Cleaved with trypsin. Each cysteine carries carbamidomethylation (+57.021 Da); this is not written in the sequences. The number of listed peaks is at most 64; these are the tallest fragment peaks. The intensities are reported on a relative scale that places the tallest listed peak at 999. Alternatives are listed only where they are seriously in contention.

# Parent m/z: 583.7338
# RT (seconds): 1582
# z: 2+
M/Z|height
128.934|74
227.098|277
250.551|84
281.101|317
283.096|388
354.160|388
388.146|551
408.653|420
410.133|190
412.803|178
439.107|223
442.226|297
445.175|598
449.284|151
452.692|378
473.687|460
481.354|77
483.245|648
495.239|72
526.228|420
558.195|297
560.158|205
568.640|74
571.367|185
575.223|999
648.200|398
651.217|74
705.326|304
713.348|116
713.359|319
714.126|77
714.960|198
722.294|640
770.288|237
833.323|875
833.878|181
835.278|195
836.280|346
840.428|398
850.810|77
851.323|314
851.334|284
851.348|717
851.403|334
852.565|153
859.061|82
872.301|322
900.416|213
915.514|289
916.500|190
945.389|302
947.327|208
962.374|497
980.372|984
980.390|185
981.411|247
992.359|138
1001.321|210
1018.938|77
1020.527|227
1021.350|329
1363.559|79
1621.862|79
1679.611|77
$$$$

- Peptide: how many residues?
  8 residues.

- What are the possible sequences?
    WEEFY(+79.97)QGK: 0.99

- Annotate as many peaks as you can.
  y4 575.223; y5 722.294; y6 851.334; y7 980.372; b3 445.175; b5 835.278; y4-NH3 558.195; y6-H2O 833.323; y7-H2O 962.374